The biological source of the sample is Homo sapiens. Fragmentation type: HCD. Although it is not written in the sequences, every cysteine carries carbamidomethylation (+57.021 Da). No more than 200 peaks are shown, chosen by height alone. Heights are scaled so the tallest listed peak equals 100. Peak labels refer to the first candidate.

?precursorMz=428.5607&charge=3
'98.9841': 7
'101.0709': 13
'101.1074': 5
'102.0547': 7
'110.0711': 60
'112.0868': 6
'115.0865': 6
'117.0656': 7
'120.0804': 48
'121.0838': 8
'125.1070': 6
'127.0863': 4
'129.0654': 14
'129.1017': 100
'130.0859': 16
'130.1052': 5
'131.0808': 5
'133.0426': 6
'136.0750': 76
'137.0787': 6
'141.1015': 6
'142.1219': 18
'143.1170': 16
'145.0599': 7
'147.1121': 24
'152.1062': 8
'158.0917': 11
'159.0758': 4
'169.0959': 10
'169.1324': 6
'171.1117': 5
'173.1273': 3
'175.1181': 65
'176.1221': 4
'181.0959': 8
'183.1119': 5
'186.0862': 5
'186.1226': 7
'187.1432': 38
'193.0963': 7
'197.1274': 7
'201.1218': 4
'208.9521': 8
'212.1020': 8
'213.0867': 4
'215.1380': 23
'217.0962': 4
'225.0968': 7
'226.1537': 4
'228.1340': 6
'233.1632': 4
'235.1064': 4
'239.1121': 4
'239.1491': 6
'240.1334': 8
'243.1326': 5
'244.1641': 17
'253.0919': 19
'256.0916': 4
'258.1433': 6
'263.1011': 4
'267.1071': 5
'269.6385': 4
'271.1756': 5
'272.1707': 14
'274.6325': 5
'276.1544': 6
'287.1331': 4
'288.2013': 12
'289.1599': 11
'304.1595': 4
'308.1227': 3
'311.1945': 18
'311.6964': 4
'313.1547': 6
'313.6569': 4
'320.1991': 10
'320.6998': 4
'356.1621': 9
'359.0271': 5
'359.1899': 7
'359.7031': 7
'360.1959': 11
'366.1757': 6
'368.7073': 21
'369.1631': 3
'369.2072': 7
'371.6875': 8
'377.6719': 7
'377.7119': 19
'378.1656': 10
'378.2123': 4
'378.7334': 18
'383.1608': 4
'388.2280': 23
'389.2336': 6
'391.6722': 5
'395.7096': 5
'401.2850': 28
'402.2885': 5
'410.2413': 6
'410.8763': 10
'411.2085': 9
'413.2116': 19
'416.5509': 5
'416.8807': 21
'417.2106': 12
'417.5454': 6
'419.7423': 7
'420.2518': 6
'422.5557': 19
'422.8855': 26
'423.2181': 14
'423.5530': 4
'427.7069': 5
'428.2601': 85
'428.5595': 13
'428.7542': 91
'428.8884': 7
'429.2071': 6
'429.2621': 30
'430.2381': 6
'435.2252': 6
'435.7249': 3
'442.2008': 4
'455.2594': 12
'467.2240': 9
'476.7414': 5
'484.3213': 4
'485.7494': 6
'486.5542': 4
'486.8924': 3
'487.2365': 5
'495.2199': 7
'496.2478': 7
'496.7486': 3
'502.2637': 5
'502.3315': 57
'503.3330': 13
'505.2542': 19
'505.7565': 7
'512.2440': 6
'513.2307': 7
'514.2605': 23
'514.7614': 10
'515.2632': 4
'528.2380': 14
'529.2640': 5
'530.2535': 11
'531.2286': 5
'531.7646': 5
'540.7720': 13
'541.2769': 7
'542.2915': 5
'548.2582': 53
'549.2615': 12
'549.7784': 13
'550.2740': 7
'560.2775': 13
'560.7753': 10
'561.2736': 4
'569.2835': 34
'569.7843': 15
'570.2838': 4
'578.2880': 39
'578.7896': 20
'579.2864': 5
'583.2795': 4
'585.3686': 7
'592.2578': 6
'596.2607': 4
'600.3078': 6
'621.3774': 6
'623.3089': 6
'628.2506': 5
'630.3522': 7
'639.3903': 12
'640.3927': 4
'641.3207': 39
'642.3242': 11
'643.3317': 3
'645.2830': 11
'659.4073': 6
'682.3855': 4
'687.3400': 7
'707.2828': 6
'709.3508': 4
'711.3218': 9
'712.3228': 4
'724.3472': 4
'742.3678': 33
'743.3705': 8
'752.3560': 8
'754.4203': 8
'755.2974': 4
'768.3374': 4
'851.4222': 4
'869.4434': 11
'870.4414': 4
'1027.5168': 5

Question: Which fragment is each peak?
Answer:
* 175.1181 = y1+
* 288.2013 = y2+
* 401.2850 = y3+
* 502.3315 = y4+
* 639.3903 = y5+
* 320.1991 = y5++
* 754.4203 = y6+
* 377.7119 = y6++
* 869.4434 = y7+
* 435.2252 = y7++
* 485.7494 = y8++
* 1027.5168 = y9+
* 514.2605 = y9++
* 549.7784 = y10++
* 578.2880 = y11++
* 186.1226 = b2+
* 530.2535 = b6+
* 645.2830 = b7+
* 391.6722 = b8++
* 442.2008 = b9++
* 158.0917 = y1-NH3+
* 271.1756 = y2-NH3+
* 484.3213 = y4-H2O+
* 621.3774 = y5-H2O+
* 311.1945 = y5-H2O++
* 368.7073 = y6-H2O++
* 476.7414 = y8-H2O++
* 505.2542 = y9-H2O++
* 540.7720 = y10-H2O++
* 569.2835 = y11-H2O++
* 169.0959 = b2-NH3+
* 239.1491 = b3-H2O+
* 240.1334 = b3-NH3+
* 120.0804 = b3-H2O++
* 512.2440 = b6-H2O+
* 513.2307 = b6-NH3+
* 628.2506 = b7-NH3+
* 383.1608 = b8-NH3++
* 101.1074 = a1+
* 422.5557 = p-H2O+++
* 422.8855 = p-NH3+++
* 428.5595 = p+++
* 101.0709 = int(GA-CO)
* 129.0654 = int(GA)
* 131.0808 = int(GT-CO)
* 159.0758 = int(GT)
* 186.0862 = int(GAG)
* 187.1432 = int(TL-CO)
* 197.1274 = int(TL-H2O)
* 215.1380 = int(TL)
* 225.0968 = int(DH-CO)
* 239.1121 = int(HT)
* 253.0919 = int(DH)
* 287.1331 = int(GAGT)
* 467.2240 = int(DHTL)
* 110.0711 = imm. H
* 112.0868 = imm. R-NH3
* 176.1221 = y1+ iso1
* 311.6964 = y5-H2O++ iso1
* 320.6998 = y5++ iso1
* 369.2072 = y6-H2O++ iso1
* 378.2123 = y6++ iso1
* 402.2885 = y3+ iso1
* 423.2181 = p-NH3+++ iso1
* 423.5530 = p-NH3+++ iso2
* 435.7249 = y7++ iso1
* 503.3330 = y4+ iso1
* 505.7565 = y9-H2O++ iso1
* 514.7614 = y9++ iso1
* 515.2632 = y9++ iso2
* 541.2769 = y10-H2O++ iso1
* 569.7843 = y11-H2O++ iso1
* 570.2838 = y11-H2O++ iso2
* 578.7896 = y11++ iso1
* 579.2864 = y11++ iso2
* 640.3927 = y5+ iso1
* 870.4414 = y7+ iso1

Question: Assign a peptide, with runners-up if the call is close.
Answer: KGAGTDDHTLIR [0.99]

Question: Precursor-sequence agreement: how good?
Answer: The theoretical value, m/z 428.5616, yields a relative error of -2.1 ppm.